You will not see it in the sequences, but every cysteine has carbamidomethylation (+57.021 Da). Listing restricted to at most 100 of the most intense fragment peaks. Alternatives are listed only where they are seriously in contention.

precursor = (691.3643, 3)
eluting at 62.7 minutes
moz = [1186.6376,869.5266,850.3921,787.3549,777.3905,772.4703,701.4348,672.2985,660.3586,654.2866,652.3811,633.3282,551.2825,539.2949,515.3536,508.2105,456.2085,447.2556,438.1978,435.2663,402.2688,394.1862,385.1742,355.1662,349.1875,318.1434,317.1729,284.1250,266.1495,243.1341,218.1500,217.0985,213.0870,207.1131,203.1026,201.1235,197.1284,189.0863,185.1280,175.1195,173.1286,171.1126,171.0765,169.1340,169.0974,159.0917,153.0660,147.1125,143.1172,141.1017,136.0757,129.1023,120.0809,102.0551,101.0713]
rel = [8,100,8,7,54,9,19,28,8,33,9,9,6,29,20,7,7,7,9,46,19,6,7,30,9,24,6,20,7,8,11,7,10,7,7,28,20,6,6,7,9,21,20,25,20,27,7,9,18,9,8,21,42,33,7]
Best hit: FSTPDAAPVSTEPAWLALAK (prob. 90%)
Modifications: none
Molecular formula: C96H146N22O29
Monoisotopic mass: 2071.0626 Da
Error: +4.1 ppm
Explained intensity: 69%
Cleavages seen: 9 of 19
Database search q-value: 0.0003
Peak annotations:
102.06 → imm E
120.08 → imm F
129.10 → y(1)-H2O
141.10 → int(AP-CO)
147.11 → y(1)
159.09 → imm W
169.10 → int(AP)
169.13 → int(PV-CO)
171.08 → int(ST-H2O)
185.13 → int(LA)
189.09 → int(ST)
197.13 → int(PV)
201.12 → y(2)-NH3
207.11 → a(2)
213.09 → int(PD)
217.10 → b(2)-H2O
218.15 → y(2)
284.13 → int(PDA)
318.14 → b(3)-H2O
385.17 → int(TPDA)
402.27 → y(4)
435.27 → y(8)²⁺
515.35 → y(5)
539.29 → int(PAWLA)
551.28 → int(PDAAPV)
652.38 → int(PAWLAL)
672.30 → b(7)-H2O
701.43 → y(6)
772.47 → y(7)
787.35 → b(8)
869.53 → y(8)
1186.64 → y(11)

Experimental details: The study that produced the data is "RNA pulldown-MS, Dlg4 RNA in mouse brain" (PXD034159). The sample was taken from Mus musculus. Recorded for this sample: material: brain lysate; extract: RNA pulldown eluate (biotin elution). Protease used: trypsin. Spectrometer: Q Exactive HF.